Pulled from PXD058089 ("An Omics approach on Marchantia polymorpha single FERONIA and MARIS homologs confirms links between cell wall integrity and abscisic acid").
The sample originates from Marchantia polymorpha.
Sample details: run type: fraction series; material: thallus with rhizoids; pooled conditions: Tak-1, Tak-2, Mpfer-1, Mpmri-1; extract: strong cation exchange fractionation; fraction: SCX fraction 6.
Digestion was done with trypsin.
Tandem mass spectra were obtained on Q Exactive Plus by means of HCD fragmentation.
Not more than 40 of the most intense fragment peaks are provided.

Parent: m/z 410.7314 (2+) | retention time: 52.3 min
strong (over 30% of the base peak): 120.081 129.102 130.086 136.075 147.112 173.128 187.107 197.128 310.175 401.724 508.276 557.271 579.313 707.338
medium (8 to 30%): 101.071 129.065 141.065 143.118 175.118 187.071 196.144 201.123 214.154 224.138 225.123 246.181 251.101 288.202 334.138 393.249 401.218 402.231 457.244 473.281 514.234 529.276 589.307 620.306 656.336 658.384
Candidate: QLADFVK
Match probability: 0.99
Lower-ranked matches: n/a
Elemental formula: C38H61N9O11
Monoisotopic mass: 819.4491 Da
Mass error: -1.0 ppm
Intensity explained: 54%
Bonds covered: 5 of 6
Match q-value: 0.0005
Neutral mass: 819.448 Da
Assignments:
- 147.112: y1
- 246.181: y2
- 393.249: y3
- 508.276: y4
- 579.313: y5
- 129.102: y1-H2O
- 130.086: y1-NH3
- 224.138: b2-H2O
- 225.123: b2-NH3
- 557.271: b5-H2O
- 656.336: b6-H2O
- 101.071: a1
- 214.154: a2
- 401.724: p-H2O++
- 187.071: int AD
- 334.138: int ADF
- 120.081: F immonium